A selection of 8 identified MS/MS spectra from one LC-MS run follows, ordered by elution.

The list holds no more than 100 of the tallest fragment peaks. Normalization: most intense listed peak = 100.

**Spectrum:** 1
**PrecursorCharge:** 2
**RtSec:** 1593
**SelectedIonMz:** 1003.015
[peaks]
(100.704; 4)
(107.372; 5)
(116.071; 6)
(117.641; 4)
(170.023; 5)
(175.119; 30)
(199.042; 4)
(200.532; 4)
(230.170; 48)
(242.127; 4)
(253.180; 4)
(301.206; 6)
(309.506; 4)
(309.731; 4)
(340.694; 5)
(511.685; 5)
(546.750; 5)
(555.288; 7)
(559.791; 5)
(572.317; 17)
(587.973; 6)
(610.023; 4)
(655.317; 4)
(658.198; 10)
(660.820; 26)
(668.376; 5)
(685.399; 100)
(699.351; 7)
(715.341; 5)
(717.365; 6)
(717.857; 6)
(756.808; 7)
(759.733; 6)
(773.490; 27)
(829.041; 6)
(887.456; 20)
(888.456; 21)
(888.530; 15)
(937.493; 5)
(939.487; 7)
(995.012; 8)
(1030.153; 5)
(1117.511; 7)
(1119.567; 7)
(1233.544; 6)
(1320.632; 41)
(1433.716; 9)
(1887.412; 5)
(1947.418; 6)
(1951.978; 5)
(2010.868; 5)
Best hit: [+229.1629]-AK[+229.1629]DDDDSDIPTAQR
Chance of being right: 0.99
Lower-ranked matches: none found
Theoretical neutral mass: 2004.0166 Da
Source protein: C-Jun-amino-terminal kinase-interacting protein 4 (Spag9, Q58A65)
Annotation: 685.399 -> y6, 230.170 -> cleaved tag, 1320.632 -> b8, 175.119 -> y1, 773.490 -> b3, 660.820 -> b8(2+), 888.456 -> y8 isotope, 887.456 -> y8, 572.317 -> y5, 1433.716 -> b9, 555.288 -> y5-NH3, 1117.511 -> y10, 301.206 -> b1, 717.365 -> b9(2+), 668.376 -> y6-NH3

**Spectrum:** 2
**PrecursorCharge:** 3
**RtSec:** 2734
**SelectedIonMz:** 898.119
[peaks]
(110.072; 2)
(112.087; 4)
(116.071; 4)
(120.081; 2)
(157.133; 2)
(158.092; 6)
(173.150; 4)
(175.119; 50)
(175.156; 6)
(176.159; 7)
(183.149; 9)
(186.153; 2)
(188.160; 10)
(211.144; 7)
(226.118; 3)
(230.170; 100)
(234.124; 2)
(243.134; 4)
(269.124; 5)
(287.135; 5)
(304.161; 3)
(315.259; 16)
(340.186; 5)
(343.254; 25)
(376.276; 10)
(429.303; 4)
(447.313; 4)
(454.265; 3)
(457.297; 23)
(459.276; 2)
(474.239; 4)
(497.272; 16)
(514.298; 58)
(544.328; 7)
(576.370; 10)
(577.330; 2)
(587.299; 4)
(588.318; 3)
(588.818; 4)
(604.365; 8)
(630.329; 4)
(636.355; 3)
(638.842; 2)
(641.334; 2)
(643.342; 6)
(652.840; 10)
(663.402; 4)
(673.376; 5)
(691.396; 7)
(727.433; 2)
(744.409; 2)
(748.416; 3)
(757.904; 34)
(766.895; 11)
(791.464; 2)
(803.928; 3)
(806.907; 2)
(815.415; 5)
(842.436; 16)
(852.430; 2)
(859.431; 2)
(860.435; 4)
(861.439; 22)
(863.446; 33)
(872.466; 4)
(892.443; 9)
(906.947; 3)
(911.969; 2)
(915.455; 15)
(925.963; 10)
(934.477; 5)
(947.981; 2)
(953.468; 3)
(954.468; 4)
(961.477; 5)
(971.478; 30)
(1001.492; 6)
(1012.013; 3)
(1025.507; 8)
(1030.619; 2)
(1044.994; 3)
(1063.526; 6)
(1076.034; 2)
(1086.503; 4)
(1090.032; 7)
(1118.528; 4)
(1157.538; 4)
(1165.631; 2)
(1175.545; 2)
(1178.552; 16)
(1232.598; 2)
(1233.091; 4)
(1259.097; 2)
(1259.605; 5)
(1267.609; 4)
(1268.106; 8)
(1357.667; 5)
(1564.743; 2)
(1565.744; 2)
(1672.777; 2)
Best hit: [+229.1629]-LNFSGDAEDK[+229.1629]ADEAQEPLER
Chance of being right: 0.99
Lower-ranked matches: none found
Theoretical neutral mass: 2691.3393 Da
Source protein: Ribonuclease H2 subunit C (Rnaseh2c, Q9CQ18)
Annotation: 230.170 -> cleaved tag, 514.298 -> y4, 175.119 -> y1, 757.904 -> y11(2+), 863.446 -> b6, 971.478 -> y8, 343.254 -> b1, 457.297 -> b2, 861.439 -> b12(2+), 497.272 -> y4-NH3, 315.259 -> a1, 1178.552 -> b9, 842.436 -> y7, 915.455 -> y14(2+), 576.370 -> a3, 925.963 -> b13(2+), 892.443 -> p-NH3(3+), 183.149 -> int PL-CO, 604.365 -> b3, 1025.507 -> b15(2+), 544.328 -> int DK[+229.1629]A, 1090.032 -> b16(2+), 211.144 -> int PL, 691.396 -> b4, 158.092 -> y1-NH3, 643.342 -> y5, 1063.526 -> b8, 287.135 -> y2-NH3, 340.186 -> int EPL, 815.415 -> y12(2+), 934.477 -> b7, 1259.605 -> b19(2+), 961.477 -> b14(2+), 1118.528 -> y18(2+), 1086.503 -> y9, 429.303 -> a2, 243.134 -> int LE, 112.087 -> imm R-NH3, 1157.538 -> y10, 663.402 -> a4, 1044.994 -> y17(2+), 803.928 -> b11(2+), 748.416 -> b5, 953.468 -> y8-H2O, 906.947 -> y14-NH3(2+), 304.161 -> y2, 120.081 -> imm F, 1175.545 -> y19(2+), 852.430 -> b12-H2O(2+), 806.907 -> y12-NH3(2+)

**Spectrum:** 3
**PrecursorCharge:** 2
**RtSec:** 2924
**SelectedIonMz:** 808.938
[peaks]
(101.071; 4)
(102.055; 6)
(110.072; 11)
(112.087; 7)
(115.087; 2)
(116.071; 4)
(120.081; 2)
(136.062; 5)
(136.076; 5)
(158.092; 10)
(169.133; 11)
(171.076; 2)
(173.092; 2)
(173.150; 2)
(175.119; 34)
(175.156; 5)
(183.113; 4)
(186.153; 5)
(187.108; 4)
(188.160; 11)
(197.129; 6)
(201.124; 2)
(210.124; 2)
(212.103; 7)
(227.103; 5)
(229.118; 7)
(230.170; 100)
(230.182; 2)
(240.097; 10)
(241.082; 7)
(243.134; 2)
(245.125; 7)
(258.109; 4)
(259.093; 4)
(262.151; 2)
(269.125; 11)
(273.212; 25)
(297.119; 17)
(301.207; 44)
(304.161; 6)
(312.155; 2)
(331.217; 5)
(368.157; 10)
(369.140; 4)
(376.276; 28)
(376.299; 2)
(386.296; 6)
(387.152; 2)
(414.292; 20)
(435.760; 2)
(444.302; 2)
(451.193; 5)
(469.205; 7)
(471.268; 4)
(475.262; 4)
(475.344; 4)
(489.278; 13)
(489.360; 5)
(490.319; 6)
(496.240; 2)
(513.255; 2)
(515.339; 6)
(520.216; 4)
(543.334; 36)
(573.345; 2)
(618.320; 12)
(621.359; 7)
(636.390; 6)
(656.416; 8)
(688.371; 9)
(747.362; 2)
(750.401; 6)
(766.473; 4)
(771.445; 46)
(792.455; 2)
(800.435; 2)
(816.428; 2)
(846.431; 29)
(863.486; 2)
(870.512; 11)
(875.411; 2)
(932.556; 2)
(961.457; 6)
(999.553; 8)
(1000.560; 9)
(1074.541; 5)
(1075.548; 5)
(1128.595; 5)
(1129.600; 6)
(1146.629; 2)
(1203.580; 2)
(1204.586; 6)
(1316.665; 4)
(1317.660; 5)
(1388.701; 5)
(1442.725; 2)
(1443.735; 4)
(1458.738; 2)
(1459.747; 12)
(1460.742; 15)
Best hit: [+229.1629]-ALEIDVEEQVSR
Chance of being right: 0.99
Lower-ranked matches: none found
Theoretical neutral mass: 1615.8620 Da
Source protein: A-kinase anchor protein 9 (Akap9, Q70FJ1)
Annotation: 230.170 -> cleaved tag, 771.445 -> b5, 301.207 -> b1, 543.334 -> b3, 175.119 -> y1, 846.431 -> y7, 273.212 -> a1, 414.292 -> b2, 489.278 -> y4, 618.320 -> y5, 870.512 -> b6, 158.092 -> y1-NH3, 240.097 -> int EQ-H2O, 1000.560 -> b7 isotope, 656.416 -> b4, 999.553 -> b7, 241.082 -> int EE-H2O, 229.118 -> int ID, 245.125 -> y2-NH3, 112.087 -> imm R-NH3, 102.055 -> imm E, 515.339 -> a3, 961.457 -> y8, 386.296 -> a2, 1075.548 -> y9 isotope, 1317.660 -> y11 isotope, 1074.541 -> y9, 1128.595 -> b8, 187.108 -> int VS, 258.109 -> int EQ, 259.093 -> int EE, 369.140 -> int EEQ-H2O, 471.268 -> y4-H2O, 1316.665 -> y11, 101.071 -> imm Q, 1203.580 -> y10, 387.152 -> int EEQ, 243.134 -> int LE, 747.362 -> y6, 262.151 -> y2, 201.124 -> int ID-CO

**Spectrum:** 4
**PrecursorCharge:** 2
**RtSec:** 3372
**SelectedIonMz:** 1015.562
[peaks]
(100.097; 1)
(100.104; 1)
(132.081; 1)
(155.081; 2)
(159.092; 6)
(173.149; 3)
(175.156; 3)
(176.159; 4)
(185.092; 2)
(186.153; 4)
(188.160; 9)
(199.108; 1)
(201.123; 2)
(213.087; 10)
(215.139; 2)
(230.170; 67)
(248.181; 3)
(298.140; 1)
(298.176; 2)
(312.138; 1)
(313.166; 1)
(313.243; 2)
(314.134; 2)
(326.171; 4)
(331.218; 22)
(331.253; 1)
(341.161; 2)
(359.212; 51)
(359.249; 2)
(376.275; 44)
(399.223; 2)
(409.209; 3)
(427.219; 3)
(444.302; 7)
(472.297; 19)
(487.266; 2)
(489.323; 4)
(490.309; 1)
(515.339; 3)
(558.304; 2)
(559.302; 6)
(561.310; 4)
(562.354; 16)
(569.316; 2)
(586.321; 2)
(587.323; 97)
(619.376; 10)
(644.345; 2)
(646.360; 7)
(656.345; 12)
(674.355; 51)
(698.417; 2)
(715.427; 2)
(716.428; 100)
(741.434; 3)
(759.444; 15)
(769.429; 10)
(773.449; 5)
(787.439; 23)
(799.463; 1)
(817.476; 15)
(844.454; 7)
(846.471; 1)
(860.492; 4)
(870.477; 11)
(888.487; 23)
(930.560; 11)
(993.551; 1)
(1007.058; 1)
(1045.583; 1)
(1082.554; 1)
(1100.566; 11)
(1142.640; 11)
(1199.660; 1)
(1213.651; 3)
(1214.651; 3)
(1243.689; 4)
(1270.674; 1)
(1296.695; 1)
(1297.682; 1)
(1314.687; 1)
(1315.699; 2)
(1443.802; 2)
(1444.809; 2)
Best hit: [+229.1629]-ELDSITPDITPGWK[+229.1629]
Chance of being right: 0.99
Lower-ranked matches: none found
Theoretical neutral mass: 2029.1138 Da
Source protein: MICOS complex subunit Mic60 (Immt, Q8CAQ8)
Annotation: 716.428 -> y4, 587.323 -> b3, 230.170 -> cleaved tag, 359.212 -> b1, 674.355 -> b4, 376.275 -> y1, 787.439 -> b5, 888.487 -> b6, 331.218 -> a1, 472.297 -> b2, 562.354 -> y2, 817.476 -> y5, 759.444 -> a5, 656.345 -> b4-H2O, 930.560 -> y6, 1100.566 -> b8, 870.477 -> b6-H2O, 1142.640 -> y8, 213.087 -> int PD, 619.376 -> y3, 769.429 -> b5-H2O, 444.302 -> a2, 646.360 -> a4, 159.092 -> imm W, 1243.689 -> y9, 860.492 -> a6, 326.171 -> int PDI, 1214.651 -> b9 isotope, 427.219 -> int ITPD, 1213.651 -> b9, 1444.809 -> y11 isotope, 314.134 -> int TPD, 341.161 -> int PGW, 569.316 -> b3-H2O, 155.081 -> int PG, 359.249 -> y1-NH3, 399.223 -> int SITP, 1315.699 -> b10 isotope, 201.123 -> int SI, 215.139 -> int IT, 1443.802 -> y11, 185.092 -> int PD-CO, 698.417 -> y4-H2O, 199.108 -> int TP, 1007.058 -> p-NH3(2+), 1296.695 -> b10-H2O, 1314.687 -> b10, 1082.554 -> b8-H2O, 1045.583 -> y7, 799.463 -> y5-H2O

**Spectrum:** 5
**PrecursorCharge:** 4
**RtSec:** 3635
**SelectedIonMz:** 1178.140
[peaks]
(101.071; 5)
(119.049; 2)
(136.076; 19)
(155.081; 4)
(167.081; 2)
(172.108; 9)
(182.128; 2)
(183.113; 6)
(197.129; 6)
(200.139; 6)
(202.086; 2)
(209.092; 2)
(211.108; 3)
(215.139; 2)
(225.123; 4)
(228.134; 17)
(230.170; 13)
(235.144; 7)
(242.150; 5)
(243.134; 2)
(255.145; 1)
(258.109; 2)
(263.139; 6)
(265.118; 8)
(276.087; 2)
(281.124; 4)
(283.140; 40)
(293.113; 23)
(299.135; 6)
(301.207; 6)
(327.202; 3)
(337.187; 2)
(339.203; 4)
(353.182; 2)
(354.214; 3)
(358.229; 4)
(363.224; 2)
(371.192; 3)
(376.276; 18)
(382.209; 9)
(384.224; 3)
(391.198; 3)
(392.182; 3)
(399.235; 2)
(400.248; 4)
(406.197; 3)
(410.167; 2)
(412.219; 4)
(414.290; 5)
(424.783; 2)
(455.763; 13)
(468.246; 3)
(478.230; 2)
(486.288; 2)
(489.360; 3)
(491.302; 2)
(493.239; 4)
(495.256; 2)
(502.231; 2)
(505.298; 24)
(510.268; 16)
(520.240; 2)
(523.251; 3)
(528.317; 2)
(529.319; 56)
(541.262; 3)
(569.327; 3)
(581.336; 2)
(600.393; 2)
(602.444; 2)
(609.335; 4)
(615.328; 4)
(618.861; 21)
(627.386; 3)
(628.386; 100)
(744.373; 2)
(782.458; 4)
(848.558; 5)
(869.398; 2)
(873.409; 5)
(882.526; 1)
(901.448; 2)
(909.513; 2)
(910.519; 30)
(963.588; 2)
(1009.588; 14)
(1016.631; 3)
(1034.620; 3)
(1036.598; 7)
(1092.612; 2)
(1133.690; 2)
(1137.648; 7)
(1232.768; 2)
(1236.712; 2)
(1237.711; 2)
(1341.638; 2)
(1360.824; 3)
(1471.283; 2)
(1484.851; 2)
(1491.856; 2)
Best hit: [+229.1629]-AIDVPGQVQVYELQPSNLEAEQPLQEIMGAVVADK[+229.1629]DK[+229.1629]
Chance of being right: 0.99
Lower-ranked matches: none found
Theoretical neutral mass: 4708.5242 Da
Source protein: BAG family molecular chaperone regulator 3 (Bag3, Q9JLV1)
Annotation: 628.386 -> b4, 529.319 -> b3, 283.140 -> int PGQ, 910.519 -> b7, 293.113 -> int YE, 136.076 -> imm Y, 376.276 -> y1, 228.134 -> int QV, 510.268 -> int PGQVQ, 1009.588 -> b8, 230.170 -> cleaved tag, 382.209 -> int VPGQ, 265.118 -> int YE-CO, 1036.598 -> y15(2+), 235.144 -> int VY-CO, 1137.648 -> b9, 263.139 -> int VY, 301.207 -> b1, 197.129 -> int VP, 299.135 -> int PSN, 200.139 -> int QV-CO, 101.071 -> imm Q, 848.558 -> y3, 414.290 -> b2, 242.150 -> int LQ, 609.335 -> int PGQVQV, 281.124 -> int PSN-H2O, 155.081 -> int PG, 225.123 -> int EL-H2O, 412.219 -> int PSNL, 782.458 -> b6, 339.203 -> int LQP, 1360.824 -> y9, 406.197 -> int YEL, 392.182 -> int VYE, 327.202 -> int VQV, 391.198 -> int QVY, 371.192 -> int ELQ, 1034.620 -> y5, 468.246 -> int ELQP, 541.262 -> int PSNLE, 258.109 -> int EQ, 424.783 -> y3(2+), 1133.690 -> y6, 1237.711 -> b10 isotope, 243.134 -> int EL, 600.393 -> a4, 1236.712 -> b10, 963.588 -> y4, 1491.856 -> y10, 520.240 -> int QVYE, 491.302 -> y2, 353.182 -> int ELQ-H2O, 502.231 -> int QEIM, 215.139 -> int EL-CO, 1232.768 -> y7, 882.526 -> a7

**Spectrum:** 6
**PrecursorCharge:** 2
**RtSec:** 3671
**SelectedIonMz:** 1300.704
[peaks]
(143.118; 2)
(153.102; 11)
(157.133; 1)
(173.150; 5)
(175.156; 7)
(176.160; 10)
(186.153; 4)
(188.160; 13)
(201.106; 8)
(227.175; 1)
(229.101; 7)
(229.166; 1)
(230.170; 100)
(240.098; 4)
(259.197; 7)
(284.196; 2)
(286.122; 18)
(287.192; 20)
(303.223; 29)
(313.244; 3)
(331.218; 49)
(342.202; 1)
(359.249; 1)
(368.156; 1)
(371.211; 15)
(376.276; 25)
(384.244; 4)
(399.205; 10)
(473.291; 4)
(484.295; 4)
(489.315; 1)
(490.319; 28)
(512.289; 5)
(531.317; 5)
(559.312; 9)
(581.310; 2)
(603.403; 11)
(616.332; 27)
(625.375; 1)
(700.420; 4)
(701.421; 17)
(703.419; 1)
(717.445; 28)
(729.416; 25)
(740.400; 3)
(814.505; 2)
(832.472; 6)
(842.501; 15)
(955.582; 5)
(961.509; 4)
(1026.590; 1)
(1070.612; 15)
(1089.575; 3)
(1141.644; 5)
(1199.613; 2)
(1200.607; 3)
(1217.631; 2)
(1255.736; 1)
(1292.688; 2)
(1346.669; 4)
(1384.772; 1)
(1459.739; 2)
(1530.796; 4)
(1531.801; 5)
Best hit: [+229.1629]-TPMGIILDALEQQEDNINK[+229.1629]
Chance of being right: 0.99
Lower-ranked matches: none found
Theoretical neutral mass: 2599.3933 Da
Source protein: PRA1 family protein 3 (Arl6ip5, Q8R5J9)
Annotation: 230.170 -> cleaved tag, 331.218 -> b1, 303.223 -> a1, 490.319 -> y2, 717.445 -> y4, 616.332 -> b4, 729.416 -> b5, 376.276 -> y1, 286.122 -> int PMG, 701.421 -> a5, 842.501 -> b6, 1070.612 -> b8, 603.403 -> y3, 399.205 -> int PMGI, 559.312 -> b3, 201.106 -> int PM-CO, 229.101 -> int PM, 832.472 -> y5, 512.289 -> int PMGII, 1141.644 -> b9, 531.317 -> a3, 955.582 -> b7, 1531.801 -> y11 isotope, 700.420 -> y4-NH3, 473.291 -> y2-NH3, 961.509 -> y6, 1530.796 -> y11, 1346.669 -> y9, 1200.607 -> y8-NH3, 1089.575 -> y7, 814.505 -> a6, 1217.631 -> y8, 1199.613 -> y8-H2O, 284.196 -> int GII, 227.175 -> int II, 359.249 -> y1-NH3, 342.202 -> int ILD, 625.375 -> int PMGIIL

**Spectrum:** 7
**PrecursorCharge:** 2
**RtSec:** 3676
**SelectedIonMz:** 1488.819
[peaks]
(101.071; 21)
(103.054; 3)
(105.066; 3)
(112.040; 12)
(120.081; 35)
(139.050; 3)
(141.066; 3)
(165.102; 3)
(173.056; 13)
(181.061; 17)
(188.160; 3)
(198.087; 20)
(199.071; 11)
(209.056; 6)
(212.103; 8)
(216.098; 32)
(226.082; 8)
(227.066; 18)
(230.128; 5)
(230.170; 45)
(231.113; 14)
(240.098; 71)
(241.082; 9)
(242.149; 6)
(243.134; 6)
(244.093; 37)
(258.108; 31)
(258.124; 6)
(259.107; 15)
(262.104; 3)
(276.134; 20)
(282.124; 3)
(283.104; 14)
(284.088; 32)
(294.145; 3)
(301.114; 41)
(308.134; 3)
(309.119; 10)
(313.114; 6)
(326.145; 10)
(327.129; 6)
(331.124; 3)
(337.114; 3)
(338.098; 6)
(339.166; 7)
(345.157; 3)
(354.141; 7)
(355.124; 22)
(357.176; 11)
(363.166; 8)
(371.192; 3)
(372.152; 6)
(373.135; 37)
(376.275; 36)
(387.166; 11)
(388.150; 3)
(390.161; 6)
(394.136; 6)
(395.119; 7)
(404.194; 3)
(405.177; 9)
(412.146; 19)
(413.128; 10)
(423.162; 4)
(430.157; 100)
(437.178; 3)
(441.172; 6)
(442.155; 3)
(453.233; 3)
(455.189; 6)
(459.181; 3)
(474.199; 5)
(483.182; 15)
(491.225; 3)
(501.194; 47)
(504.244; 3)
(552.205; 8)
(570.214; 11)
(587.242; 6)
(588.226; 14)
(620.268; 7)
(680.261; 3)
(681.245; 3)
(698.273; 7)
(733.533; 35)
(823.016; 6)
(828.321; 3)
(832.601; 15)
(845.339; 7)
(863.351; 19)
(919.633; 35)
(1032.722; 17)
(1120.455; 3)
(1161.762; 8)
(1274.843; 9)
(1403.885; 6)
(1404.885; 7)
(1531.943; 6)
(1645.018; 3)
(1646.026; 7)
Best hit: [+42.0106]-SQDGASQFQEVILQELELSVK[+229.1629]K[+229.1629]
Chance of being right: 0.99
Lower-ranked matches: none found
Theoretical neutral mass: 2975.6221 Da
Source protein: UTP--glucose-1-phosphate uridylyltransferase (Ugp2, Q91ZJ5)
Annotation: 430.157 -> b4, 240.098 -> b2-H2O, 501.194 -> b5, 230.170 -> cleaved tag, 301.114 -> int QDG, 244.093 -> int QD, 373.135 -> b3, 376.275 -> y1, 120.081 -> imm F, 733.533 -> y2, 919.633 -> y4, 216.098 -> int SQ, 258.108 -> b2, 355.124 -> b3-H2O, 101.071 -> imm Q, 276.134 -> int QF, 198.087 -> int SQ-H2O, 863.351 -> b8, 412.146 -> b4-H2O, 1032.722 -> y5, 483.182 -> b5-H2O, 832.601 -> y3, 588.226 -> b6, 173.056 -> int DG, 357.176 -> int QEV, 570.214 -> b6-H2O, 387.166 -> int FQE-H2O, 413.128 -> b4-NH3, 241.082 -> b2-NH3, 405.177 -> int FQE, 1274.843 -> y7, 1161.762 -> y6, 363.166 -> int SQF, 698.273 -> b7-H2O, 1404.885 -> y8 isotope, 339.166 -> int QEV-H2O, 845.339 -> b8-H2O, 372.152 -> int QDGA, 242.149 -> int LQ, 1403.885 -> y8, 1531.943 -> y9, 243.134 -> int EL, 345.157 -> int SQF-H2O, 371.192 -> int LQE, 1645.018 -> y10, 1120.455 -> b10, 491.225 -> int SQFQ, 404.194 -> int QFQ, 504.244 -> int FQEV, 331.124 -> int DGAS

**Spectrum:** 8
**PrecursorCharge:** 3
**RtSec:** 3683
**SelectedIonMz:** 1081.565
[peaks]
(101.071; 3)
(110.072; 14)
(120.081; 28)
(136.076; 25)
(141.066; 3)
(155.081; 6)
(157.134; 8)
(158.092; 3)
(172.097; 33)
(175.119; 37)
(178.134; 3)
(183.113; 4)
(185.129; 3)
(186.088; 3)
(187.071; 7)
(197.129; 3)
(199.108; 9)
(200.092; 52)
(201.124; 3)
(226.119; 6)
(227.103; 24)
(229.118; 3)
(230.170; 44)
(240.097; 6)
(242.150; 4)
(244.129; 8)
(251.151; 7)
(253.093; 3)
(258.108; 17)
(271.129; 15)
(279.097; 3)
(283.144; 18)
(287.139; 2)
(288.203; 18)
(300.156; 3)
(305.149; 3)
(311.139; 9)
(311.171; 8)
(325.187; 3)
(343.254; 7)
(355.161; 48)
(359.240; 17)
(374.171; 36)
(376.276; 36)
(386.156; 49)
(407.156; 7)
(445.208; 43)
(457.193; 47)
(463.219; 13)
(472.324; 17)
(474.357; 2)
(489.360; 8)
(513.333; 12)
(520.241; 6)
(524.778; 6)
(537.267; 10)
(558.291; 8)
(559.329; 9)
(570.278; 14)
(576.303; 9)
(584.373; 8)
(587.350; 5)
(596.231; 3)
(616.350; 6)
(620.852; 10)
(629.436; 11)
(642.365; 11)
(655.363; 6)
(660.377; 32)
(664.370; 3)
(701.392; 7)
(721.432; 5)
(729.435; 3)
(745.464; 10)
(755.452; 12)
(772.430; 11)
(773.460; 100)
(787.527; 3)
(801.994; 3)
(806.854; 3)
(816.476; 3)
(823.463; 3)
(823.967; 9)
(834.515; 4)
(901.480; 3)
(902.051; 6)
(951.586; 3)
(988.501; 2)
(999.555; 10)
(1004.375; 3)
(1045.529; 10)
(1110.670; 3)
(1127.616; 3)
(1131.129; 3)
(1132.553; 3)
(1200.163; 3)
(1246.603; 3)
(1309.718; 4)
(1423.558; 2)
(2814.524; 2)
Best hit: [+229.1629]-LSETLPEQLSVFYFLNSGSEANDLALR
Chance of being right: 0.99
Lower-ranked matches: none found
Theoretical neutral mass: 3241.6710 Da
Source protein: 5-phosphohydroxy-L-lysine phospho-lyase (Phykpl, Q8R1K4)
Annotation: 773.460 -> b5, 355.161 -> int PEQ, 230.170 -> cleaved tag, 175.119 -> y1, 660.377 -> b4, 120.081 -> imm F, 136.076 -> imm Y, 288.203 -> y2, 472.324 -> y4, 359.240 -> y3, 755.452 -> b5-H2O, 642.365 -> b4-H2O, 772.430 -> y7, 999.555 -> b7, 745.464 -> a5, 1045.529 -> y10, 559.329 -> b3, 701.392 -> y6, 343.254 -> b1, 587.350 -> y5, 1309.718 -> b10-H2O, 158.092 -> y1-NH3, 1246.603 -> y12, 101.071 -> imm Q, 1127.616 -> b8, 901.480 -> y8, 1132.553 -> y11, 300.156 -> int DLA, 988.501 -> y9

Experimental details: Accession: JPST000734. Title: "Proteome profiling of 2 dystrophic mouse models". The origin of the sample is Mus musculus. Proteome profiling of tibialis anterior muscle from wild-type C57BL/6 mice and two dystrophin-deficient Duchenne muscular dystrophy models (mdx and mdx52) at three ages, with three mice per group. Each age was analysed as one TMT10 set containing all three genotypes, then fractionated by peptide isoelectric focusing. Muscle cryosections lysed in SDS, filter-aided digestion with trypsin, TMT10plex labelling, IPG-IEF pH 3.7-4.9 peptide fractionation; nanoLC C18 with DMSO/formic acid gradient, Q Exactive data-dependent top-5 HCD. Conditions of this sample: strain: C57BL/6 background; material: tibialis anterior muscle; health: mixed: healthy and Duchenne muscular dystrophy models; time: 16 weeks of age; multiplexed genotypes: wild type, mdx, mdx52 (3 mice each); fraction: IEF fraction 16. Enzyme: trypsin. The measurements used Q Exactive as the mass spectrometer and HCD for fragmentation.